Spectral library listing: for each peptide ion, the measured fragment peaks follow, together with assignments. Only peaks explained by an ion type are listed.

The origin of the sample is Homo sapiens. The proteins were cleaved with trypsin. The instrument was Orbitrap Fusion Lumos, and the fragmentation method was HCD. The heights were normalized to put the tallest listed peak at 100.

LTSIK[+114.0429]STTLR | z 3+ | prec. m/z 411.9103
173.128	49	SI-CO internal
175.118	51	y(1)
187.144	39	a(2)
201.123	14	SI internal
215.139	26	b(2)
284.162	27	b(3)-H2O
288.199	20	y(2)
389.251	27	y(3)
490.299	31	y(4)
577.331	100	y(5)
819.468	49	y(6)
Estimated probability: 99%

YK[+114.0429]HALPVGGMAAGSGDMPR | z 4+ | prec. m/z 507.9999
169.133	30	PV-CO internal
175.119	24	y(1)
197.127	16	PV internal
246.092	9	GGM internal
255.144	19	y(2)-NH3
272.172	37	y(2)
322.644	15	y(6)-H2O²⁺
331.650	16	y(6)²⁺
351.155	28	y(7)-H2O²⁺
403.213	63	y(3)
518.244	26	y(4)
519.281	63	b(9)²⁺
575.264	74	y(5)
584.800	33	b(10)²⁺
614.309	14	b(4)
620.318	35	b(11)²⁺
662.292	28	y(6)
701.308	25	y(7)-H2O
719.315	100	y(7)
727.391	41	b(5)
772.344	23	y(8)-H2O
1037.554	36	b(9)
Estimated probability: 99%

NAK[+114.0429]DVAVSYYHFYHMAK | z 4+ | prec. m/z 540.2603
218.150	34	y(2)
349.191	31	y(3)
410.215	20	b(3)-H2O
548.758	25	y(8)²⁺
549.259	29	y(8)²⁺ isotope
649.312	34	y(5)
673.805	100	y(10)²⁺
713.355	32	b(6)
723.344	63	y(11)²⁺
758.853	29	y(12)²⁺
796.384	57	y(6)
933.438	36	y(7)
Estimated probability: 99%

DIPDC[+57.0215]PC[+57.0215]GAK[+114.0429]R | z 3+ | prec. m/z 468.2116
133.042	8	C(cam) immonium
175.120	9	y(1)
185.091	12	PD-CO internal
201.123	100	a(2)
213.086	13	PD internal
229.118	11	b(2)
373.118	24	PDC[+57.0215] internal
401.702	13	y(6)²⁺
417.256	9	y(2)
481.721	13	y(7)²⁺
488.296	7	y(3)
545.318	19	y(4)
587.761	29	y(9)²⁺
705.346	9	y(5)
802.399	65	y(6)
962.429	13	y(7)
1077.457	13	y(8)
Estimated probability: 99%